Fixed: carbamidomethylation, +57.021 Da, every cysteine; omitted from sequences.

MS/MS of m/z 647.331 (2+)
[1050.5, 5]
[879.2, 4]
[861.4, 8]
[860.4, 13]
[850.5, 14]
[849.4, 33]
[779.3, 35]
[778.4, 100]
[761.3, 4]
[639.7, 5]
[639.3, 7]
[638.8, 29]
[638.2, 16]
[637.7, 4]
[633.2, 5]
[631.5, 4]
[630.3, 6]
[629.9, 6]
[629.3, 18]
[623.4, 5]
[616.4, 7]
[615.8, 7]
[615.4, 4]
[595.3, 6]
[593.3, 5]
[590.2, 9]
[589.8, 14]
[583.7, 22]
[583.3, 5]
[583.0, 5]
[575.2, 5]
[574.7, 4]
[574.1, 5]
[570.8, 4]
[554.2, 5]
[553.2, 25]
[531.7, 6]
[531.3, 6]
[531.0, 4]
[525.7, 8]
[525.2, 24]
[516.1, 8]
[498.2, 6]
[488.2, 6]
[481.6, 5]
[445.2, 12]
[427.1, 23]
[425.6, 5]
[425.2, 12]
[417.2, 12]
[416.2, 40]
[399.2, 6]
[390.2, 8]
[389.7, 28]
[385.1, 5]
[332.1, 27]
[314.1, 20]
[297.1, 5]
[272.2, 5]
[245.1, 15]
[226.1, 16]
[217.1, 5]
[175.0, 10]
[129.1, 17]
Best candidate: DESLAPKHPGSR [almost certain]
Molecular formula: C54H88N18O19
Calculated monoisotopic mass: 1292.6473 Da
Explained intensity: 65%
Backbone bonds with an ion: 8 of 11
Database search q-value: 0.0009
Precursor neutral mass: 1292.647 Da
Stretches of unproven order: P6-K7, P9-S11
Peaks accounted for: y1 (175.0), a2 (217.1), b2 (245.1), b3-H2O (314.1), b3 (332.1), y7²⁺ (389.7), y4-NH3 (399.2), y4 (416.2), y4 M+1 (417.2), y8²⁺ (425.2), b4-H2O (427.1), b4 (445.2), a5 (488.2), b5-H2O (498.2), b5 (516.1), y10²⁺ (525.2), y5 (553.2), y5 M+1 (554.2), y11²⁺ (589.8), b6-H2O (595.3), p-H2O²⁺ (638.2), y7-NH3 (761.3), y7 (778.4), y7 M+1 (779.3), y8 (849.4), y8 M+1 (850.5), b8-H2O (860.4)

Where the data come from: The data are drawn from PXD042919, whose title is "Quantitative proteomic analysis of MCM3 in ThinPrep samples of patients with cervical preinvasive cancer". The sample was sourced from Homo sapiens. The protease here was trypsin. Fragment m/z values are accurate only to about 0.5.